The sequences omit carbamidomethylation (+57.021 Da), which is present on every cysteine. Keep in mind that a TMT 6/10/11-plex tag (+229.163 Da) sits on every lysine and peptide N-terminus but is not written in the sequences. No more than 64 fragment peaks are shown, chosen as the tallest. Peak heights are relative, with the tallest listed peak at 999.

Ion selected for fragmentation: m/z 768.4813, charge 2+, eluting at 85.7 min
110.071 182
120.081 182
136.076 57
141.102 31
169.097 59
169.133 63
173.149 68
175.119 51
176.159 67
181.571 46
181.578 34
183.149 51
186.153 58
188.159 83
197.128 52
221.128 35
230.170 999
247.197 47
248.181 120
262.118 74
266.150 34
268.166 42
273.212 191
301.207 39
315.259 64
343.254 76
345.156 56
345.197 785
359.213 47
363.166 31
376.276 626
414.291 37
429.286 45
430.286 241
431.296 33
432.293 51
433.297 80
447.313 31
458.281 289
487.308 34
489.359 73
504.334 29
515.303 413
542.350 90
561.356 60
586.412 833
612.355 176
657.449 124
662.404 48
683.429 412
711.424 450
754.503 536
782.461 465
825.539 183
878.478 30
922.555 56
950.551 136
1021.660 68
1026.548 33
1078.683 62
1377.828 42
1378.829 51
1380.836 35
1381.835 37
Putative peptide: DLGPVAPAPIK (confident, 99%)
Modifications: only the fixed ones
Monoisotopic mass: 1534.9489 Da
Protein match: Microtubule-associated protein 6 (Map6, Q7TSJ2)
Location: 652-662
Taxon: Mus musculus
Order not shown by the fragments: none
Peaks accounted for: 376.276 y(1) | 489.359 y(2) | 586.412 y(3) | 657.449 y(4) | 754.503 y(5) | 825.539 y(6) | 1021.660 y(8) | 1078.683 y(9) | 345.197 b(1) | 458.281 b(2) | 515.303 b(3) | 612.355 b(4) | 711.424 b(5) | 782.461 b(6) | 950.551 b(8) | 430.286 a(2) | 487.308 a(3) | 683.429 a(5) | 922.555 a(8) | 141.102 int AP-28 | 169.097 int AP | 169.133 int PV-28 | 197.128 int PV | 266.150 int PAP | 268.166 int LGP | 230.170 cleaved tag

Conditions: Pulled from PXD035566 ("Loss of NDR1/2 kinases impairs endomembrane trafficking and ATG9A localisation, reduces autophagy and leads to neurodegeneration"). The material is from Mus musculus. Experimental condition: strain: C57BL/6J background; material: hippocampus; time: postnatal day 20; extract: total proteome (phospho-enrichment flow-through), high-pH reversed-phase fraction; tmt mix: 5 control and 5 Ndr1/2 double knockout hippocampi; fraction: high-pH fraction 4. Proteins were subjected to digestion with trypsin. Precursors were fragmented using HCD; instrument: Orbitrap Eclipse.